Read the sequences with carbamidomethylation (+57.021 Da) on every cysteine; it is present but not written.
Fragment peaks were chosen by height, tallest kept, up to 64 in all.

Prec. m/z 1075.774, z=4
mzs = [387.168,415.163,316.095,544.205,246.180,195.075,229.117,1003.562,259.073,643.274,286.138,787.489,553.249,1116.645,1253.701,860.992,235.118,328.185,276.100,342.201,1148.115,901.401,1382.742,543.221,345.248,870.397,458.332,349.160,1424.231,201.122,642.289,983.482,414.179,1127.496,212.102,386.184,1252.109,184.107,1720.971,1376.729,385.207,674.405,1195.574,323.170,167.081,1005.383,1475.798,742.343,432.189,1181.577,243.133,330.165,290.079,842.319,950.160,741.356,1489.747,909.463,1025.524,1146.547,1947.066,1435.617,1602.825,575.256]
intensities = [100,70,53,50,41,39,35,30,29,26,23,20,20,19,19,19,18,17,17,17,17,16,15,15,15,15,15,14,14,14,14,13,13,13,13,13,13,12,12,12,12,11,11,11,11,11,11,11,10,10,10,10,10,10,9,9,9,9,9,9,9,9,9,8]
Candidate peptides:
- QM(+15.99)GVEVVELYCEPNGHFPHNPEPLKEHLTDISELVVK (confidence 90%)
Share of listed intensity explained: 71%
Bond coverage: 15 of 36
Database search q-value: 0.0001
Protein match: Phosphomannomutase (Fjoh_4504, A5FBA9)
Protein positions: 204-240
Protein's organism: Flavobacterium johnsoniae
Order not fixed by the main ion series: Q1-M2, G3-V4, E5-E12, P13-F17, P18-N20, P21-E22, P23-K25, T29-D30, S32-E33, V36-K37
Fragment assignments: y2 at 246.18 | y3 at 345.25 | y4 at 458.33 | y6 at 674.41 | y7 at 787.49 | y9 at 1003.56 | y10 at 1116.65 | y11 at 1253.70 | y12 at 1382.74 | y15 at 1720.97 | y15^2 at 860.99 | y17 at 1947.07 | y20^2 at 1148.12 | y25^2 at 1424.23 | b2 at 276.10 | b4 at 432.19 | b2-CH4SO at 212.10 | b2-NH3 at 259.07 | b3-NH3 at 316.10 | b4-H2O at 414.18 | b4-NH3 at 415.16 | b5-H2O at 543.22 | b5-NH3 at 544.21 | b6-H2O at 642.29 | b6-NH3 at 643.27 | b7-H2O at 741.36 | b7-NH3 at 742.34 | b8-H2O at 870.40 | b9-H2O at 983.48 | b10-H2O at 1146.55 | b12-H2O at 1435.62 | int IS at 201.12 | int VE at 229.12 | int PH at 235.12 | int EL at 243.13 | int GVE at 286.14 | int CE at 290.08 | int VEV at 328.19 | int LTD at 330.17 | int VEL at 342.20 | int PHN at 349.16 | int GVEV at 385.21 | int PNGHF at 553.25 | int PHNPE at 575.26

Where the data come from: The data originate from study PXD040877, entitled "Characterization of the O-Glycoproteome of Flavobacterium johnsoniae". organism=Flavobacterium johnsoniae UW101. Conditions of this sample: strain: UW101; material: soluble fraction; extract: SDS-PAGE gel bands, trypsin digest. Protease used: trypsin. MS/MS acquired on Orbitrap Fusion Lumos.